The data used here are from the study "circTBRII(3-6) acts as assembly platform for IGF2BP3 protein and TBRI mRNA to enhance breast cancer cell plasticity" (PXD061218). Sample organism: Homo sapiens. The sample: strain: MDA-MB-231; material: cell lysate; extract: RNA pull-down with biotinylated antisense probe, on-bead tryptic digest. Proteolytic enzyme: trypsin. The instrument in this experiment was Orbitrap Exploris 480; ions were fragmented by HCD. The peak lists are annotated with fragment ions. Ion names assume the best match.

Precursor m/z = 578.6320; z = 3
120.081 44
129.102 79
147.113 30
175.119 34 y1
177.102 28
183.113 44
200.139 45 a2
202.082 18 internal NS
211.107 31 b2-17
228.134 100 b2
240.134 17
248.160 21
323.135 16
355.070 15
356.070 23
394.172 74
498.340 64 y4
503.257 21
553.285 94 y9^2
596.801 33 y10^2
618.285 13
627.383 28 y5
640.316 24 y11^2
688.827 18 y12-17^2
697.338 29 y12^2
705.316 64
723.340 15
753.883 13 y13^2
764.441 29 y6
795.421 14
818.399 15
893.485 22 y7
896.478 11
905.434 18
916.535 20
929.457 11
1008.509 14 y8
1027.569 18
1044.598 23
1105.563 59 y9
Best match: LNINSSPDEHEPLLR, 99%
Modifications: none; Share of listed intensity explained: 51%; Backbone bonds with an ion: 11 of 14; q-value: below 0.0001; Source protein: Bone morphogenetic protein receptor type-2 (BMPR2, Q13873); Protein positions: 858-872; Organism: Homo sapiens; Observed mass: 1732.874 Da; Residues the ladder does not order: L1-N2, P12-L14